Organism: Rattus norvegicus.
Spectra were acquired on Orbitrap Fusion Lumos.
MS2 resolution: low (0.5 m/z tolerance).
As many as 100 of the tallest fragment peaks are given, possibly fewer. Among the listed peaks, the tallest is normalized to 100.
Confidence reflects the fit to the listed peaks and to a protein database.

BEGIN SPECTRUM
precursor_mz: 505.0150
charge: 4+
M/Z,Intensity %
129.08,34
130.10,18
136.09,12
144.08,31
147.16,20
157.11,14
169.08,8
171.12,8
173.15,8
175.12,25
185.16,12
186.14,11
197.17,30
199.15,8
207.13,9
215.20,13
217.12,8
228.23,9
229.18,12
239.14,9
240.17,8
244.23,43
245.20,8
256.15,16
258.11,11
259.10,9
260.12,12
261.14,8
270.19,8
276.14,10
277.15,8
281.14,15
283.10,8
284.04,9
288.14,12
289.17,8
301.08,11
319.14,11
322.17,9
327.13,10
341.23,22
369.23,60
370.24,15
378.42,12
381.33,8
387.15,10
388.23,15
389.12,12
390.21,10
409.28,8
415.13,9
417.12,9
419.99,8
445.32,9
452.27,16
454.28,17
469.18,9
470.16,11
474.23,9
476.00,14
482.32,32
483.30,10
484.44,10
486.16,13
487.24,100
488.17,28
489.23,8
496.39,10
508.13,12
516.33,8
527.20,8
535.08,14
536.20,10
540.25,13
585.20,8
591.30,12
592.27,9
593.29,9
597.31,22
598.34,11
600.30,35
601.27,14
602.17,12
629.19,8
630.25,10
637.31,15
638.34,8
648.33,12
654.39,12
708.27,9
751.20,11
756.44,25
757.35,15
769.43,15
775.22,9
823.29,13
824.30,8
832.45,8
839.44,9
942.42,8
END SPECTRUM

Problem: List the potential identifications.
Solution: RVILDGDSEEM(+15.99)GVIPSKR - near certain, 99%

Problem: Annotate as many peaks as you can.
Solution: 487.24 (y4+), 369.23 (b3+), 244.23 (y4++), 600.30 (y5+), 129.08 (a1+), 482.32 (b4+), 488.17 (y4+ isotope), 175.12 (y1+), 756.44 (y7+), 341.23 (a3+), 597.31 (b5+), 256.15 (b2+), 757.35 (y7+ isotope), 769.43 (b7+), 637.31 (b6-NH3+), 370.24 (b3+ isotope), 157.11 (y1-H2O+), 601.27 (y5+ isotope), 185.16 (b3++), 654.39 (b6+), 598.34 (b5+ isotope), 483.30 (b4+ isotope), 390.21 (y3+), 839.44 (b8-NH3+), 239.14 (b2-NH3+), 638.34 (b6-NH3+ isotope)

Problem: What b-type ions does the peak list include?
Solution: b2, b3, b4, b5, b6 and b7.

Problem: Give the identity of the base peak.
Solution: m/z: 487.24 | Ion: y4+ | Description: the last 4 residues (PSKR), charge 1+